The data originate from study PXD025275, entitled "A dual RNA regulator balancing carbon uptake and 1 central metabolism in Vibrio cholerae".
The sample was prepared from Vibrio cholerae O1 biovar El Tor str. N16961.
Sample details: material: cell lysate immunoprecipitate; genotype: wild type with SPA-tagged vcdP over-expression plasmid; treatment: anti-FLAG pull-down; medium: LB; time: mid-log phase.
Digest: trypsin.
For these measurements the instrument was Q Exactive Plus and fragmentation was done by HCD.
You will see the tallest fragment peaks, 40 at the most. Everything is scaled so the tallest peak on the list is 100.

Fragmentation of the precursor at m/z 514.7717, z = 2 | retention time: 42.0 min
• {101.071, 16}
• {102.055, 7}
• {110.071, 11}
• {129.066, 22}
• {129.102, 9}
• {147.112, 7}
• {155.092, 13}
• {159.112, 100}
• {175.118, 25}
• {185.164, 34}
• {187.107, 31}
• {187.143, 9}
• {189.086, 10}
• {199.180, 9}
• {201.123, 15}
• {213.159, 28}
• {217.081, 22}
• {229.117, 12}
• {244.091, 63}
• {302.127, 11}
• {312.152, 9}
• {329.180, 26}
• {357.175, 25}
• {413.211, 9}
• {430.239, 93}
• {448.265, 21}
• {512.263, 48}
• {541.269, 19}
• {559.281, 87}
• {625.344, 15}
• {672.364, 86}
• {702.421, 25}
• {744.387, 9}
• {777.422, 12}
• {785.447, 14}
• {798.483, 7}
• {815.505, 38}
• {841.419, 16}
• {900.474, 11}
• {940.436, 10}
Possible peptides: {"GADLIEPTGR": "99%"}
Modified residues: none
Chemical formula: C43H73N13O16
Calculated monoisotopic mass: 1027.5298 Da
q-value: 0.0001
From protein: Glutamyl-Q tRNA(Asp) synthetase (gluQ, Q9KUC7)
Neutral mass: 1027.529 Da
Order not fixed by the main ion series: G1-A2, P7-G9
Fragment assignments:
175.118	y1
430.239	y4
559.281	y5
672.364	y6
785.447	y7
900.474	y8
129.066	b2
244.091	b3
357.175	b4
413.211	y4-NH3
541.269	y5-H2O
101.071	a2
329.180	a4
201.123	DL-CO internal
229.117	DL internal
102.055	immonium E